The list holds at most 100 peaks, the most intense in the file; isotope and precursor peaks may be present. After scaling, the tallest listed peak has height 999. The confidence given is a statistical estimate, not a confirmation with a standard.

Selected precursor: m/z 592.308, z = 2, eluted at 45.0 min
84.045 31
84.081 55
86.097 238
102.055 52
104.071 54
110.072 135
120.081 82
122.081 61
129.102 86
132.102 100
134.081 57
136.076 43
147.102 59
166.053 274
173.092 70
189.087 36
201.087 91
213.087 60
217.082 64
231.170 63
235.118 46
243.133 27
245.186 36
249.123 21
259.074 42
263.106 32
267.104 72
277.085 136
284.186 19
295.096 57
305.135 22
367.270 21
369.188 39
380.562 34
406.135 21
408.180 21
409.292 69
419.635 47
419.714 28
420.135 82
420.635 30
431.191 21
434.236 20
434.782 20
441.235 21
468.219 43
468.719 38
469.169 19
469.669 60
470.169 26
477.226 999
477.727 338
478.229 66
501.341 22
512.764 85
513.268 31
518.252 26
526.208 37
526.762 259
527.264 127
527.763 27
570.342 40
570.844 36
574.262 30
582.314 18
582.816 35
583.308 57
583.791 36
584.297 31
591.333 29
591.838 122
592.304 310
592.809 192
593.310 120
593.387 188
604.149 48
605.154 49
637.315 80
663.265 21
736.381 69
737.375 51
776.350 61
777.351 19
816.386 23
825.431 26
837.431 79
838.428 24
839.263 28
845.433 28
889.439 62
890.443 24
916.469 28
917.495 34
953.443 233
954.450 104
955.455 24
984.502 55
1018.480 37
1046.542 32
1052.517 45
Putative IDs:
  HERSLNTDVL	firm
Explained intensity: 55% | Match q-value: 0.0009 | Taxon: Homo sapiens | Residues whose order the peaks leave open: R3-N6
Assignments: y1 (132.102) | y2 (231.170) | y8 (917.495) | y9 (1046.542) | b2 (267.104) | b6 (737.375) | b6^2 (369.188) | b7^2 (419.714) | b8 (953.443) | b8^2 (477.226) | b9 (1052.517) | b9^2 (526.762) | b8-H2O^2 (468.219) | b9-NH3^2 (518.252) | prec-H2O^2 (583.308) | prec-NH3^2 (583.791) | prec^2 (592.304) | internal TD-CO (189.087) | internal TD (217.082) | immonium E-H2O (84.045) | immonium L/I (86.097) | immonium E (102.055) | immonium H (110.072) | b8-H2O^2 isotope (468.719) | b8^2 isotope (477.727) | b8^2 2nd isotope (478.229) | b9^2 isotope (527.264) | b9^2 2nd isotope (527.763) | prec-NH3^2 isotope (584.297) | prec^2 isotope (592.809) | prec^2 2nd isotope (593.310) | b8 isotope (954.450) | b8 2nd isotope (955.455)

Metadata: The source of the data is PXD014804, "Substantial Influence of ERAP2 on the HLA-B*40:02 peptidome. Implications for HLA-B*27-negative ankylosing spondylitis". Sample from Homo sapiens. The sample: strain: HMy2.C1R transfected with HLA-B*40:02; material: B lymphoblastoid cells; extract: HLA class I-bound peptides (W6/32 immunoaffinity, acid elution). Digestion protocol: none (no protease). The fragmentation method was HCD, and the measurements were made on Q Exactive.